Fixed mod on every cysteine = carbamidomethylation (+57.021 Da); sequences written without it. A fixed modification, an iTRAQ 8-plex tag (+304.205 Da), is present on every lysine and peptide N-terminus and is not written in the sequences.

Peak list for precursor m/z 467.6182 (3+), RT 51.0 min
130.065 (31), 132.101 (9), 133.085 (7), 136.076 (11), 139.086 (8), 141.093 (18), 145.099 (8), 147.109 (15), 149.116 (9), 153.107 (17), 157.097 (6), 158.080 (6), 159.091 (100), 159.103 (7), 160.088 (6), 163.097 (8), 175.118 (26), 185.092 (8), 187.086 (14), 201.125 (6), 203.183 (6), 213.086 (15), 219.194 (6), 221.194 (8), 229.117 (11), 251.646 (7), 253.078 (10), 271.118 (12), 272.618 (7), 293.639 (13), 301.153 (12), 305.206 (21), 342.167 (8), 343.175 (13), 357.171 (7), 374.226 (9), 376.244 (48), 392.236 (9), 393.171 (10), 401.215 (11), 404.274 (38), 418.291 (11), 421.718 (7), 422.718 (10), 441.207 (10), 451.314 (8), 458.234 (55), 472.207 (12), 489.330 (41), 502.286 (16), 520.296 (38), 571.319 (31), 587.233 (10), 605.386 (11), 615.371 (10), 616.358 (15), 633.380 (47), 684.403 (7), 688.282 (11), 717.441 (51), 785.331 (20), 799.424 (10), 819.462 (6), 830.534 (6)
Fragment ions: 175.118 -> y1 +R, 401.215 -> y3 +PE, 458.234 -> y4 +G, 571.319 -> y5 +L, 684.403 -> y6 +I, 799.424 -> y7 +D, 376.244 -> b1 +A, 489.330 -> b2 +I, 717.441 -> b4 +ID, 830.534 -> b5 +I, 441.207 -> y4-NH3
ID: AIIDILGPER
Match probability: 99%
Monoisotopic mass: 1399.8342 Da | Precursor mass error: -1.0 ppm | Cleavages seen: 8 of 9 | Protein: Translational activator GCN1 (C7M84_016804, A0A423SM26) | Stretches of unproven order: P8-E9
Probably co-isolated: VPDPTDCHR, charge 3, m/z 467.57; its peaks: 472.207 -> y3, 587.233 -> y4, 616.358 -> b3, 688.282 -> y5, 785.331 -> y6

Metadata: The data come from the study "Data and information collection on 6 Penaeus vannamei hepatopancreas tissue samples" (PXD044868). Source species: Penaeus vannamei. The sample: material: hepatopancreas; treatment: white spot syndrome virus infection; time: 12 h post infection. The protease used was trypsin. Mass spectrometer used: Q Exactive HF.